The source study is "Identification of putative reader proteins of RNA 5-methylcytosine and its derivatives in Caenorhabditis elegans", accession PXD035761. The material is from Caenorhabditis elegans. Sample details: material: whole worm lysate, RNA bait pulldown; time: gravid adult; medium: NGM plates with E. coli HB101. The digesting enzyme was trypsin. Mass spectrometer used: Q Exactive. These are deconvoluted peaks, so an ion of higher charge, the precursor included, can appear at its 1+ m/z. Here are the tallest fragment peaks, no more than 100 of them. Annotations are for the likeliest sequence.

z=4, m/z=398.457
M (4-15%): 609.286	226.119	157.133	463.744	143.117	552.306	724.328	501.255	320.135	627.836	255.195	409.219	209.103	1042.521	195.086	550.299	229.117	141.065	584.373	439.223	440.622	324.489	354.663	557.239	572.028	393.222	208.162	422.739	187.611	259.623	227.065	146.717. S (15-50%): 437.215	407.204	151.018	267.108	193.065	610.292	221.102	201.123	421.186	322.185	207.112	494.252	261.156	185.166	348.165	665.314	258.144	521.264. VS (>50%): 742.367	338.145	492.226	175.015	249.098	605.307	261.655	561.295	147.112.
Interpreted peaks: 742.367 y6, 338.145 b3, 492.226 y4, 249.098 internal EH-H2O, 605.307 y5, 147.112 y1, 437.215 b4, 407.204 y7^2, 267.108 internal EH, 201.123 internal LD-CO, 421.186 y3, 322.185 internal LAH, 261.156 y2, 665.314 b6, 521.264 y9^2, 463.744 y8^2, 320.135 b3-H2O, 409.219 a4, 209.103 internal AH, 550.299 b5, 229.117 internal LD, 393.222 internal AHIA
Best match: AEHVLDLAHIAC(cam)NK (0.99)
Mods: carbamidomethylation on C12; Theoretical neutral mass: 1589.7984 Da; Source protein: Serine hydroxymethyltransferase (mel-32, P50432); Neutral mass: 1589.799 Da; Stretches of unproven order: A1-H3